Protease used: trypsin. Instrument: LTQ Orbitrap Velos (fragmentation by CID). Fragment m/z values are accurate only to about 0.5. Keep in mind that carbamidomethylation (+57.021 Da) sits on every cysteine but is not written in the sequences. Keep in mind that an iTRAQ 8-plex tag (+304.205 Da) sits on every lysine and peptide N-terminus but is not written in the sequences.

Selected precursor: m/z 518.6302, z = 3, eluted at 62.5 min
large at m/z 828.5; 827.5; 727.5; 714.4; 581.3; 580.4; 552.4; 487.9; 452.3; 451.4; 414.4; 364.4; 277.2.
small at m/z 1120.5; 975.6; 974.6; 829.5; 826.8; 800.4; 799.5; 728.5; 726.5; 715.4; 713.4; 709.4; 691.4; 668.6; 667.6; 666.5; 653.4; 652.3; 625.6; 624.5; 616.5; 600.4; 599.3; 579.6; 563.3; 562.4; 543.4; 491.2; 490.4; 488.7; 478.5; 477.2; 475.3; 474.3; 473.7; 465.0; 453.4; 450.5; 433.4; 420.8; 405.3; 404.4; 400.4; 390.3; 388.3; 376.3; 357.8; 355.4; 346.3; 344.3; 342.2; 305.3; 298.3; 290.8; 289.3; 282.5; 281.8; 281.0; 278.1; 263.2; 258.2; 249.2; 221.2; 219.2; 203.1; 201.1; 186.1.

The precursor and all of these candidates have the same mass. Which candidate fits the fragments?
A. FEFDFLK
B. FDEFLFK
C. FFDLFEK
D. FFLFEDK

FFDLFEK, option C. Per candidate, the matched b and y ions number 6 for A, 2 for B, 11 for C and 4 for D.

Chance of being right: 0.99
Fragment ions: y2 2+ 290.8, y3 2+ 364.4, b4 2+ 414.4, y4 2+ 420.8, y1 451.4, y5 2+ 478.5, b5 2+ 487.9, y2-H2O 562.4, y2-H2O isotope 563.3, y2 580.4, b2 599.3, b2 isotope 600.4, y3-H2O 709.4, b3 714.4, b3 isotope 715.4, y3 727.5, y3 isotope 728.5, b4 827.5, b4 isotope 828.5, b5 974.6, b5 isotope 975.6